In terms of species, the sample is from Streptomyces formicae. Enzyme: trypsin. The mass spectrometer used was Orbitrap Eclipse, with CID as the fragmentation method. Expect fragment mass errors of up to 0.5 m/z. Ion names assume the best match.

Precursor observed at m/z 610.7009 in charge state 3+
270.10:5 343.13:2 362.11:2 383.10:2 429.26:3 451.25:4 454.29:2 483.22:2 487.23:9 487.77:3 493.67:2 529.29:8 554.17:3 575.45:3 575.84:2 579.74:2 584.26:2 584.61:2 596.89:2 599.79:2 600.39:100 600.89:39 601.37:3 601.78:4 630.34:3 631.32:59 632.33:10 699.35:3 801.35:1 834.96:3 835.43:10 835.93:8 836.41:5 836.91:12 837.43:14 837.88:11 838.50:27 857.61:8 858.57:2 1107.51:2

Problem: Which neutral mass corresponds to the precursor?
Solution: 1829.081 Da, where the mass equals 3 times (m/z − 1.00728).

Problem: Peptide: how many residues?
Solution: 11 residues in total.

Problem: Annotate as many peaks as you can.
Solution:
429.26  y5++
451.25  y1
487.23  b6++
575.45  b8-H2O++
584.61  b8++
600.39  y7++
631.32  b4
632.33  b4 M+1
857.61  y5
858.57  y5 M+1

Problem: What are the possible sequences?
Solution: (tmtpro)-GPGDWRPPIVK(tmtpro) (confident)

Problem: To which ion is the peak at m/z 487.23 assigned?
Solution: The ion b6++ accounts for m/z 487.23: the first 6 residues (GPGDWR), charge 2+.

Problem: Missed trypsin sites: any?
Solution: No missed sites.